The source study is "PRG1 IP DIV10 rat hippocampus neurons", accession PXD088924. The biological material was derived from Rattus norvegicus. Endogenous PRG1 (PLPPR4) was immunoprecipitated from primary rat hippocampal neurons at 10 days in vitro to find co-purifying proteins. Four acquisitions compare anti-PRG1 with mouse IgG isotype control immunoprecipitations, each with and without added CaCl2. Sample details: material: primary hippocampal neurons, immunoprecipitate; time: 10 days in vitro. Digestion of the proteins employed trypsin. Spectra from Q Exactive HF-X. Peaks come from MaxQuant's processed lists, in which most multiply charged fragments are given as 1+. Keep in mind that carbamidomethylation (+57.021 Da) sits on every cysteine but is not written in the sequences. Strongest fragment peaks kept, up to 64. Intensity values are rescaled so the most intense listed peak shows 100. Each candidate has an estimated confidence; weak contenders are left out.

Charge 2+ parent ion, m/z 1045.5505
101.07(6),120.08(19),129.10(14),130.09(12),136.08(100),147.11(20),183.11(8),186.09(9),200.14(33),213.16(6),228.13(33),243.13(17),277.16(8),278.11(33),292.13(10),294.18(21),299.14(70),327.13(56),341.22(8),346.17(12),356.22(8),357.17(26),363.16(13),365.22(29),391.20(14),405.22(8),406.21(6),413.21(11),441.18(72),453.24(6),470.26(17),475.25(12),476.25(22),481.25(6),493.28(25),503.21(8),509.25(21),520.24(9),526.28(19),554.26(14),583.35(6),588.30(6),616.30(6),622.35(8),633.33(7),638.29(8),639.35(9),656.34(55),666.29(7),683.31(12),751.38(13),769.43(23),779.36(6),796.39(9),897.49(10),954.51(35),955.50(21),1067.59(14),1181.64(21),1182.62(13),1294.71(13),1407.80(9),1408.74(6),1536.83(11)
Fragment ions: 136.08 (imm. Y) | 441.18 (b(3)+) | 299.14 (a(2)+) | 327.13 (b(2)+) | 656.34 (y(5)+) | 954.51 (y(8)+) | 228.13 (NI internal) | 278.11 (YN internal) | 200.14 (NI-CO internal) | 365.22 (y(3)+) | 357.17 (NIE internal) | 493.28 (y(4)+) | 769.43 (y(6)+) | 476.25 (y(4)-NH3+) | 955.50 (y(16)-NH3++) | 294.18 (y(2)+) | 1181.64 (y(10)+) | 147.11 (y(1)+) | 120.08 (imm. F) | 243.13 (IE internal) | 470.26 (NIEL internal) | 129.10 (y(1)-H2O+) | 1067.59 (y(9)+) | 554.26 (b(4)+) | 391.20 (YNI internal) | 363.16 (YQA internal) | 1294.71 (y(11)+) | 683.31 (b(5)+) | 130.09 (y(1)-NH3+) | 1536.83 (y(13)+) | 292.13 (YQ internal) | 897.49 (y(7)+) | 186.09 (GQ internal) | 520.24 (YNIE internal) | 639.35 (y(11)-NH3++) | 1407.80 (y(12)+) | 796.39 (b(6)+) | 405.22 (QIY internal) | 277.16 (y(2)-NH3+) | 101.07 (imm. Q) | 779.36 (b(6)-NH3+)
Top candidate: YYNIELLNLGQIYQAFK, probability 99%
Mods: none | Chemical formula: C100H148N22O27 | Calculated mass: 2089.0884 Da | Share of listed intensity explained: 82% | Backbone bonds with an ion: 15 of 16 | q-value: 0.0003 | Protein match: GPI inositol-deacylase (Pgap1, Q765A7) | Precursor neutral mass: 2089.086 Da | Residues the ladder does not order: none